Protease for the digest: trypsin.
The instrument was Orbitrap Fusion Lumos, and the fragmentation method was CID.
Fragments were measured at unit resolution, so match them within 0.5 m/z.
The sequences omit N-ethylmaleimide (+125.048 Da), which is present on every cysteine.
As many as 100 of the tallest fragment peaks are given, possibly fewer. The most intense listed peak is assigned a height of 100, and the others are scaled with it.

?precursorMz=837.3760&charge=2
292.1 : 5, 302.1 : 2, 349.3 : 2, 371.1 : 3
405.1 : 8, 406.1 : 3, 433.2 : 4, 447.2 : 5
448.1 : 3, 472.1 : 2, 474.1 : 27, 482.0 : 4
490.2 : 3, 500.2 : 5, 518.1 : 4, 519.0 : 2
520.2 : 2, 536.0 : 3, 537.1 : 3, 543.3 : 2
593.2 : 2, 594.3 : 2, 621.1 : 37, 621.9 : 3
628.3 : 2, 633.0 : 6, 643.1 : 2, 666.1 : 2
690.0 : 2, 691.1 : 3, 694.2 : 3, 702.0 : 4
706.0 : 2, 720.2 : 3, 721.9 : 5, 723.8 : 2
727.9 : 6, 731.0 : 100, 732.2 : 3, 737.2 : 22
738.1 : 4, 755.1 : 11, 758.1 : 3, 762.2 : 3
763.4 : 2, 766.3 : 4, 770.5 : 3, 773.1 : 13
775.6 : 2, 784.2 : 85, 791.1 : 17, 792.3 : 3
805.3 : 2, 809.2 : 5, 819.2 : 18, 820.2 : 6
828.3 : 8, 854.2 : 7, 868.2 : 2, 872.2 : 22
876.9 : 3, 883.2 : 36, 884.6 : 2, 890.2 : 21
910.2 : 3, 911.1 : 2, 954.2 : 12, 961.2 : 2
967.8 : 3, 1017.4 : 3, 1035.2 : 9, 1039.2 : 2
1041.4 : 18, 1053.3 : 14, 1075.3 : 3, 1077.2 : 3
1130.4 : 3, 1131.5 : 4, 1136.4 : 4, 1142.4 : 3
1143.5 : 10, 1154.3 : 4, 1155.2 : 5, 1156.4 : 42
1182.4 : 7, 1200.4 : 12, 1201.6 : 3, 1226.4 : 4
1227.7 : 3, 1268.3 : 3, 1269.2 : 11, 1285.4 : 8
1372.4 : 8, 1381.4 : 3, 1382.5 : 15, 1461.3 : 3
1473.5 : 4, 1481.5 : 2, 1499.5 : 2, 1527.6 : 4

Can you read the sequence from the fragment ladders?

The neutral mass of the precursor (m/z 837.3760, 2+) is 1672.737 Da.

Start at 19.018 (water plus a proton) and follow the y series from the C-terminus:
y? 474.1: +455.1 = an unassigned stretch
y? 621.1: +147.0 = F
y? 784.2: +163.1 = Y
y? 883.2: +99.0 = V
y? 954.2: +71.0 = A
y? 1041.4: +87.2 = S
y? 1156.4: +115.0 = D
y? 1285.4: +129.0 = E
y? 1372.4: +87.0 = S
y? 1473.5: +101.1 = T
What remains between the final y ion and the whole peptide (MH+)? 200.2 = a mass that would fit A + E, or L/I + S, or T + V

With a proton (1.007) as the starting point, the b ladder from the N-terminus reads:
b? 302.1: +301.1 = a mass that would fit D + W
b? 518.1: +216.0 = a mass that would fit D + T, or E + S
b? 720.2: +202.1 = a mass that would fit A + M, or D + S, or T + T
b? 791.1: +70.9 = A
b? 890.2: +99.1 = V
b? 1053.3: +163.1 = Y
b? 1200.4: +147.1 = F
b? 1499.5: +299.1 = a mass that would fit A + C(+125.05), or L/I + W
From the last b ion to the whole peptide (MH+ - H2O): 156.2 = R

Sequence with mass gaps: [gap 200.2]TSEDSAVYF[gap 299.1]R.

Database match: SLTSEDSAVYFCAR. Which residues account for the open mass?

SL accounts for the 200.2 gap (calc. 200.116).
C(+125.05)A accounts for the 299.1 gap (calc. 299.094).
The whole peptide comes to 1672.740 Da, against 1672.737 measured.

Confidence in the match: firm
Ion assignments: 784.2 is y5, 1156.4 is y9, 621.1 is y4, 883.2 is y6, 474.1 is y3, 737.2 is y12++, 872.2 is b9-H2O, 890.2 is b9, 1041.4 is y8, 791.1 is b8, 1053.3 is b10, 773.1 is b8-H2O, 1200.4 is b11, 954.2 is y7, 1035.2 is b10-H2O, 1372.4 is y11, 1285.4 is y10, 1182.4 is b11-H2O, 500.2 is b5-H2O, 518.1 is b5, 1473.5 is y12, 621.9 is y4 isotope, 1201.6 is b11 isotope, 720.2 is b7, 792.3 is b8 isotope, 371.1 is b4-H2O, 1499.5 is b13, 1481.5 is b13-H2O, 302.1 is b3